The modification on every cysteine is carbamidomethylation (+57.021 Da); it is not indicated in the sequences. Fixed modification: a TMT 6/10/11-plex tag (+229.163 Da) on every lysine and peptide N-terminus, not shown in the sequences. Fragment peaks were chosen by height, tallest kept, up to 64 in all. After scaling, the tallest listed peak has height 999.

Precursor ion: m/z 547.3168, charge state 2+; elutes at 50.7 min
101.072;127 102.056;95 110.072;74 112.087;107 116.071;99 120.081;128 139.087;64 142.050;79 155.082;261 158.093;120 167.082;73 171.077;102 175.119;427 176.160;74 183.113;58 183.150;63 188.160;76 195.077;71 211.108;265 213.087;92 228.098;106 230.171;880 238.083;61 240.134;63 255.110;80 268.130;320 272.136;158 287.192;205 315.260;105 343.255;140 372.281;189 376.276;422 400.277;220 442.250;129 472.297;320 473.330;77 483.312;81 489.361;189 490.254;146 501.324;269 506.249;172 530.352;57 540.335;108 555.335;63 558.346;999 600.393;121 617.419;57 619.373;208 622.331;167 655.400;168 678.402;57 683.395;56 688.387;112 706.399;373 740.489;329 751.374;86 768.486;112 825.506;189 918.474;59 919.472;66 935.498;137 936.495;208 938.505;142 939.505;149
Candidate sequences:
1) LEFSVNR | 99%
Modified residues: only the fixed ones; Formula: C46[13C]4H81N12[15N]O14; Precursor error: +5.5 ppm; Explained intensity: 30%; Cleavages seen: 4 of 6; Precursor neutral mass: 1092.619 Da; Residues whose order the peaks leave open: F3-S4, V5-N6
Identified fragments:
102.06,E immonium
112.09,R-NH3 immonium
120.08,F immonium
158.09,y1-NH3
175.12,y1
230.17,tag ion
272.14,y2-NH3
315.26,a1
343.26,b1
472.30,b2
622.33,y5
678.40,a4
688.39,b4-H2O
706.40,b4
751.37,y6

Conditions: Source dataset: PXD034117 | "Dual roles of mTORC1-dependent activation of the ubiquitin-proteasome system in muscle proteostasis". Sample: Mus musculus. The sample: material: skeletal muscle. Proteolysis was carried out with trypsin. Run on Q Exactive HF.